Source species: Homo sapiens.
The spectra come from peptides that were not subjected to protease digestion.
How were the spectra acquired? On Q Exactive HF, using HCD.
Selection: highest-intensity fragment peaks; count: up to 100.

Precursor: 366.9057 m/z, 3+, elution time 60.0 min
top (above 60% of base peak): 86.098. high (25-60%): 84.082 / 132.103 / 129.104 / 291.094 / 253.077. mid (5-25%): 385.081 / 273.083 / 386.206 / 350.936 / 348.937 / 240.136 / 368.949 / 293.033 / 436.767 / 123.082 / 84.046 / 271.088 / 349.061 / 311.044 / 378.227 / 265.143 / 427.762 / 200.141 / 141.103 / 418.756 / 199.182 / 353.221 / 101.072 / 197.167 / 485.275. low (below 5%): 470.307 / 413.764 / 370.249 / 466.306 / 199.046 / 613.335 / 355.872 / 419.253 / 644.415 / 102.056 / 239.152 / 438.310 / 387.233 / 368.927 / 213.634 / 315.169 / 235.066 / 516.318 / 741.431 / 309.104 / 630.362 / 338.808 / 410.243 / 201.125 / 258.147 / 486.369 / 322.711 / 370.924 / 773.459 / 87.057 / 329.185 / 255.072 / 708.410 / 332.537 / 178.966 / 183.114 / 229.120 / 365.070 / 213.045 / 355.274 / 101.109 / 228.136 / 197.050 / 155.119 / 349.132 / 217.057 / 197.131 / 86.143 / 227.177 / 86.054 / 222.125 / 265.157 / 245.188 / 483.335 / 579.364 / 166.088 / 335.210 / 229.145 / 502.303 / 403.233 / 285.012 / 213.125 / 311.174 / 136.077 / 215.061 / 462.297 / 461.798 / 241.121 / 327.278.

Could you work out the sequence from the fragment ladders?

The precursor ion (m/z 366.9057, charge 3+) has a neutral mass of 1097.695 Da.

y ladder, read from the C-terminal end, beginning with water plus a proton (19.018):
y1 132.103: +113.085 = L/I
y2 245.188: +113.085 = L/I
y4 486.369: +241.181 = a gap that could be K + L/I
Whole peptide (MH+) minus the last y ion: 612.33 = a gap that this step does not resolve

b ions in order from the N-terminus, measured from a proton (1.007):
b2 258.147: +257.140 = a gap that could be E + K, or R + T
b3 329.185: +71.038 = A
b4 386.206: +57.021 = G
b5 485.275: +99.069 = V
b6 613.335: +128.060 = Q
b7 741.431: +128.096 = K
Going from the last b ion to the whole peptide (MH+ minus water): 339.26 = a gap that this step does not resolve

The complement of y 245.188 lies 113.09 from b 741.431: L/I

Result: (257.140 Da)AGVQKLLL, incomplete where a mass is shown. L is written for L/I.

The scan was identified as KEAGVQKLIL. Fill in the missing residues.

KE weighs 257.138, for the gap of 257.140.
Its calculated mass is 1097.681 Da, and the precursor gives 1097.695.

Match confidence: very strong, 99%
Peak labels:
132.103,y1
245.188,y2
486.369,y4
258.147,b2
329.185,b3
386.206,b4
485.275,b5
613.335,b6
741.431,b7
427.762,b8^2
227.177,y2-H2O
240.136,b2-H2O
241.121,b2-NH3
311.174,b3-H2O
418.756,b8-H2O^2
419.253,b8-NH3^2
101.109,a1
228.136,AGV internal
355.274,KLI internal
370.249,QKL internal
483.335,QKLI internal
84.046,Imm-E-H2O
84.082,Imm-K-NH3
86.098,Imm-L/I
101.072,Imm-Q
102.056,Imm-E